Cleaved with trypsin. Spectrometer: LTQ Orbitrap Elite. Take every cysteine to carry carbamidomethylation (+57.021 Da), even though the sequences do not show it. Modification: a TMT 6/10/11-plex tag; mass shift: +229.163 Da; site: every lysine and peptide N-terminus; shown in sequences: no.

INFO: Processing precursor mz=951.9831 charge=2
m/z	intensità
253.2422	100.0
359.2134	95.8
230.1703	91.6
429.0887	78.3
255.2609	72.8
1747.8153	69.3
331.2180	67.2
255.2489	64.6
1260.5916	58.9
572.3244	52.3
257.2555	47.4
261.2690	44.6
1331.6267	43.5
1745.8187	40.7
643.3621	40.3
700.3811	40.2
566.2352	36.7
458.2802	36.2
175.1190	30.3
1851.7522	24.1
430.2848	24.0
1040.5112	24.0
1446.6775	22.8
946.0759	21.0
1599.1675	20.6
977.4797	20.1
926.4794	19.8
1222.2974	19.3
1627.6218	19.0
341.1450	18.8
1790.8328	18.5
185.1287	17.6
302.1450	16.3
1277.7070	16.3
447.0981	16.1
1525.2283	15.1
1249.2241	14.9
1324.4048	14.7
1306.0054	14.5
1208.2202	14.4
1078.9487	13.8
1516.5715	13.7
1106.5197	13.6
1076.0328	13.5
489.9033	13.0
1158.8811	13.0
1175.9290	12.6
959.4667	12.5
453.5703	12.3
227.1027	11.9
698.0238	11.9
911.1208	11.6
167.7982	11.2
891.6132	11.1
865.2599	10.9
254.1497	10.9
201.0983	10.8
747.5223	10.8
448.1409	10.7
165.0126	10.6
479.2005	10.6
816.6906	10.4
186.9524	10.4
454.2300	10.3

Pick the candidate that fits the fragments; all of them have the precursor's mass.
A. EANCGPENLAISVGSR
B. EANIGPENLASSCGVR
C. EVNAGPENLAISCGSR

C fits best. Matched b and y ions stand at 2 for A, 2 for B and 14 for C.

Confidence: 0.99
Fragment assignments: 175.1190 y1 | 479.2005 y4 | 566.2352 y5 | 977.4797 y9 | 1106.5197 y10 | 1260.5916 y12 | 1331.6267 y13 | 359.2134 b1 | 458.2802 b2 | 572.3244 b3 | 643.3621 b4 | 700.3811 b5 | 926.4794 b7 | 1040.5112 b8 | 302.1450 y3-17 | 959.4667 y9-18 | 331.2180 a1 | 430.2848 a2 | 341.1450 int PEN | 454.2300 int PENL | 230.1703 cleaved tag